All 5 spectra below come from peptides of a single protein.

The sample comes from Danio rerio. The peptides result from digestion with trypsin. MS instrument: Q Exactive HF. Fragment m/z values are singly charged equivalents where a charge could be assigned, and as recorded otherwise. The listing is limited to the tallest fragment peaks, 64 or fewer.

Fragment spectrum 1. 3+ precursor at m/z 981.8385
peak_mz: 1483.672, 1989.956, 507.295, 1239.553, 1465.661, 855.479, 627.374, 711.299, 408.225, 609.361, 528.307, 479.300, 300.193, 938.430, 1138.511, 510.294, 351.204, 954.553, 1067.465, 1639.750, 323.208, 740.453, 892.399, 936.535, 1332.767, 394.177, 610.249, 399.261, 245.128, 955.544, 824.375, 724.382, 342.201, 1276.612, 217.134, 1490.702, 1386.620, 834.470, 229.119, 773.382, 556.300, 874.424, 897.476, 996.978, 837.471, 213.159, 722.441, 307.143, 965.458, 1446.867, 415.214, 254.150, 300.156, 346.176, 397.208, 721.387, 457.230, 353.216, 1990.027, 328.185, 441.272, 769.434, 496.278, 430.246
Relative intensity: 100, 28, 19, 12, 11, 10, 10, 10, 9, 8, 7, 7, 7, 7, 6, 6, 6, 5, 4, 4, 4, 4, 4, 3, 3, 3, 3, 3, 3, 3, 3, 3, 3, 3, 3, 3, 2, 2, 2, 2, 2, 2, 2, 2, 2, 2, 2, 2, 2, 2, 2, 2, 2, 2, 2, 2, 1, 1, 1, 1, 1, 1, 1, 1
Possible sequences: {"SVIVEVLDVPGPVGVPFTAENLTSESC(+57.02)K": "99%"}
Marked peaks: 307.143: y2, 394.177: y3, 610.249: y5, 711.299: y6, 824.375: y7, 938.430: y8, 1067.465: y9, 1138.511: y10, 1239.553: y11, 1386.620: y12, 1483.672: y13, 1639.750: y15, 1989.956: y19, 300.193: b3, 399.261: b4, 528.307: b5, 627.374: b6, 740.453: b7, 855.479: b8, 954.553: b9, 1465.661: y13-H2O, 510.294: b5-H2O, 609.361: b6-H2O, 722.441: b7-H2O, 837.471: b8-H2O, 936.535: b9-H2O, 213.159: int VI, 217.134: int PF-CO, 229.119: int VE, 245.128: int PF, 254.150: int VPG, 328.185: int VEV, 342.201: int IVE, 346.176: int PFT, 351.204: int VPGP, 353.216: int PVGV, 408.225: int PGPVG, 441.272: int VIVE, 457.230: int EVLD, 507.295: int PGPVGV

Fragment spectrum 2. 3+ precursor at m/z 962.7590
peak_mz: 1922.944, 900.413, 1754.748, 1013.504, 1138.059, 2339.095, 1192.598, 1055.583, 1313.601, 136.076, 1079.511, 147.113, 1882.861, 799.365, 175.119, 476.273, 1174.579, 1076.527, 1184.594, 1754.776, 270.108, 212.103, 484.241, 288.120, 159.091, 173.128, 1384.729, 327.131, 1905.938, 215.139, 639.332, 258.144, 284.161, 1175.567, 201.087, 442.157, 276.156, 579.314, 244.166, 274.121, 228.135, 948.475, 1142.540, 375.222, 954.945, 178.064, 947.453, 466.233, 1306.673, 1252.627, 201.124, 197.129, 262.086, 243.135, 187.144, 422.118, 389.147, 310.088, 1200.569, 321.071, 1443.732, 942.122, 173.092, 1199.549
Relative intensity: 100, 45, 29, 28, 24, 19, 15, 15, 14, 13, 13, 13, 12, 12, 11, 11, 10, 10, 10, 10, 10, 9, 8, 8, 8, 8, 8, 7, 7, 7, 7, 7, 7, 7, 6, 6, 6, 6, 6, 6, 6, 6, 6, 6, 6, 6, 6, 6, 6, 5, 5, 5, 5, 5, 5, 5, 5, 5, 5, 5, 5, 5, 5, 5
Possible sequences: {"AESITISWDEPNDDGGGEITC(+57.02)YTVEK": "99%"}
Marked peaks: 147.113: y1, 276.156: y2, 375.222: y3, 476.273: y4, 639.332: y5, 799.365: y6, 900.413: y7, 1013.504: y8, 1142.540: y9, 1199.549: y10, 1313.601: y12, 1754.748: y16, 201.087: b2, 288.120: b3, 258.144: y2-H2O, 270.108: b3-H2O, 484.241: b5-H2O, 173.092: a2, 327.131: int PND, 389.147: int SWD, 442.157: int PNDD, 136.076: imm(Y), 159.091: imm(W)

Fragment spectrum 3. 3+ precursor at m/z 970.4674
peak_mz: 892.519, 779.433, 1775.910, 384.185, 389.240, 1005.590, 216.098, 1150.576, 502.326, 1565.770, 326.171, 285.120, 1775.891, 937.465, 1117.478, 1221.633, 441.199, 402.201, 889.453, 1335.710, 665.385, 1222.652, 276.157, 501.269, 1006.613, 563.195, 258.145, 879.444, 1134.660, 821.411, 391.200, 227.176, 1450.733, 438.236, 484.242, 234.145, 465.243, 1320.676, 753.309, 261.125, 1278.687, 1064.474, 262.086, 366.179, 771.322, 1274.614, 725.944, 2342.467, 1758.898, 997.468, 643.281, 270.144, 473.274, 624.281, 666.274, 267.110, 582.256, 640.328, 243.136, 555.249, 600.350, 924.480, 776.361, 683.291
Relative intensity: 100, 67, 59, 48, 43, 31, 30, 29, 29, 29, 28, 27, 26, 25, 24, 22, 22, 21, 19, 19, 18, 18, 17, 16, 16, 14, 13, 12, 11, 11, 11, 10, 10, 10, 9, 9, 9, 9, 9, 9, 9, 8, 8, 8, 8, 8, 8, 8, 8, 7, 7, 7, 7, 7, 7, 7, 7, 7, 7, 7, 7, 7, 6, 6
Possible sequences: {"NTSVVC(+57.02)TWDAPLDDGGSEIINYILEK": "99%"}
Marked peaks: 276.157: y2, 389.240: y3, 502.326: y4, 665.385: y5, 779.433: y6, 892.519: y7, 1005.590: y8, 1134.660: y9, 1278.687: y11, 1335.710: y12, 1450.733: y13, 1565.770: y14, 1775.910: y16, 216.098: b2, 402.201: b4, 501.269: b5, 258.145: y2-H2O, 1758.898: y16-NH3, 879.444: y16-H2O 2+, 285.120: b3-H2O, 384.185: b4-H2O, 484.242: b5-NH3, 643.281: b6-H2O, 1117.478: b10-NH3, 473.274: a5, 227.176: int II, 243.136: int EI, 262.086: int C(+57.02)T, 326.171: int PLD, 391.200: int INY, 441.199: int PLDD, 563.195: int C(+57.02)TWD

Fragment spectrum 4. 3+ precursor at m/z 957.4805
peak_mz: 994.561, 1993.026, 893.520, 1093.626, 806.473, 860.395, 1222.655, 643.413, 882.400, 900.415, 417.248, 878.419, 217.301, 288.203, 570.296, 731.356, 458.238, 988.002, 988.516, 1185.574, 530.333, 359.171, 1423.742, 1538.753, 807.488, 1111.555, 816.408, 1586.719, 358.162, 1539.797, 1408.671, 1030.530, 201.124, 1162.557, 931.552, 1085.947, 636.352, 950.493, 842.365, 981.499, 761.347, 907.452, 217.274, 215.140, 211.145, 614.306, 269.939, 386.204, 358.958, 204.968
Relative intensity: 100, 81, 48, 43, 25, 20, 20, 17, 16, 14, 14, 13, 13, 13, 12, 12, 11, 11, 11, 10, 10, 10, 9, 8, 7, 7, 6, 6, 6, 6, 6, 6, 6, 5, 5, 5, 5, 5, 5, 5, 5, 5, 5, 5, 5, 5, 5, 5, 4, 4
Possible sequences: {"FGATVSWEPPLFDGGSEVTSYIIELR": "99%"}
Marked peaks: 288.203: y2, 417.248: y3, 530.333: y4, 643.413: y5, 806.473: y6, 893.520: y7, 994.561: y8, 1093.626: y9, 1222.655: y10, 1423.742: y13, 1538.753: y14, 1993.026: y18, 878.419: b8, 1185.574: b11, 988.002: y18-H2O 2+, 988.516: y18-NH3 2+, 359.171: b4-H2O, 458.238: b5-H2O, 731.356: b7-H2O, 860.395: b8-H2O, 201.124: int TV, 211.145: int PL, 570.296: int PPLFD

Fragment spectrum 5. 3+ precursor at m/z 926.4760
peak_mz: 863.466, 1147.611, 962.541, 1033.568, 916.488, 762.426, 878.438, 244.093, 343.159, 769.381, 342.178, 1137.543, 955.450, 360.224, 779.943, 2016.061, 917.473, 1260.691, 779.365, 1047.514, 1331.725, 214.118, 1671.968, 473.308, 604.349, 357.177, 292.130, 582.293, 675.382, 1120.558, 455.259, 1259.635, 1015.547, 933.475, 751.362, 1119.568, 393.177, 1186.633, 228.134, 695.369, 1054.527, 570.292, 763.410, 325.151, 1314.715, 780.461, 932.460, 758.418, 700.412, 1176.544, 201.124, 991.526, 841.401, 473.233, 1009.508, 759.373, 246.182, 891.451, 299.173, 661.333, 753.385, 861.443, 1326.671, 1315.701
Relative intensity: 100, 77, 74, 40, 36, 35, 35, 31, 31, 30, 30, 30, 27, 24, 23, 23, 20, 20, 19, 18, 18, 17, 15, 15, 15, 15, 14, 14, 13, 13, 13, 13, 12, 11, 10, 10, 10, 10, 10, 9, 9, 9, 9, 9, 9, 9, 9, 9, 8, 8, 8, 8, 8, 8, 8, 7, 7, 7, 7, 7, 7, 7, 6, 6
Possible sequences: {"NVQLDQAGEVTYQALNAVTSAMLNVK": "99%"}
Marked peaks: 246.182: y2, 360.224: y3, 473.308: y4, 604.349: y5, 675.382: y6, 762.426: y7, 863.466: y8, 962.541: y9, 1033.568: y10, 1147.611: y11, 1260.691: y12, 1331.725: y13, 214.118: b2, 342.178: b3, 455.259: b4, 570.292: b5, 769.381: b7, 955.450: b9, 1054.527: b10, 1015.547: y10-H2O, 1314.715: y13-NH3, 325.151: b3-NH3, 751.362: b7-H2O, 1137.543: b11-H2O, 201.124: int VT, 228.134: int VQ, 244.093: int DQ, 292.130: int YQ, 299.173: int ALN, 357.177: int QLD, 393.177: int TYQ

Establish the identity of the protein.
Titin isoform X1 (ttn.1, A0AC58GHJ4).